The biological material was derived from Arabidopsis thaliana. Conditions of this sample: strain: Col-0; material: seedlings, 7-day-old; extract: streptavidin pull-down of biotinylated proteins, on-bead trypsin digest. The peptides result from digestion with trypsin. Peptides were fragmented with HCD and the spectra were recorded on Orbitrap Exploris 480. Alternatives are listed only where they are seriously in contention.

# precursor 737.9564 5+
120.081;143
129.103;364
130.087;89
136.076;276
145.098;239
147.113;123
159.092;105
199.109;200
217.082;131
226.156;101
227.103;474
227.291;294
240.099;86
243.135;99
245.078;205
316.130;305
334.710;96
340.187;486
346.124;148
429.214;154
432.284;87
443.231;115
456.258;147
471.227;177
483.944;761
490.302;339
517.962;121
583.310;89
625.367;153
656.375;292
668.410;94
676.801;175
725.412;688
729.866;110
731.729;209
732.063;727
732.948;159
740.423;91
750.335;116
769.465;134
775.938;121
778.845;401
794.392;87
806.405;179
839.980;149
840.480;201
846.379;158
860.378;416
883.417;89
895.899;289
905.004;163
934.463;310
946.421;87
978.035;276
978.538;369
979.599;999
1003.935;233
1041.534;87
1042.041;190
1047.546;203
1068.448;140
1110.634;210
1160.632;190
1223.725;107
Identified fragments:
| m/z | ion |
|---|---|
| 147.113 | y1 |
| 432.284 | y4 |
| 668.410 | y6 |
| 334.710 | y6++ |
| 769.465 | y7 |
| 979.599 | y9 |
| 490.302 | y9++ |
| 1110.634 | y10 |
| 1223.725 | y11 |
| 725.412 | y13++ |
| 483.944 | y13+++ |
| 775.938 | y14++ |
| 226.156 | b2 |
| 583.310 | b5 |
| 883.417 | b9 |
| 676.801 | b13++ |
| 750.335 | b14++ |
| 778.845 | b15++ |
| 860.378 | b16++ |
| 895.899 | b17++ |
| 946.421 | b18++ |
| 1003.935 | b19++ |
| 1068.448 | b20++ |
| 129.103 | y1-H2O |
| 130.087 | y1-NH3 |
| 199.109 | int TP |
| 217.082 | int TD |
| 227.103 | int PE |
| 243.135 | int EL |
| 245.078 | int DE |
| 340.187 | int PEL |
| 346.124 | int TDE |
| 443.231 | int MPLT |
| 471.227 | int PELM |
| 120.081 | F immonium |
| 136.076 | Y immonium |
Matches:
1. KPEEVGAGDQGHM[Oxidation]FGYATDETPELMPLTHVLATK 45%
2. KPEDIGAGDQGHM[Oxidation]FGYATDETPELMPLTHVLATK 45%
Neutral mass: 3684.746 Da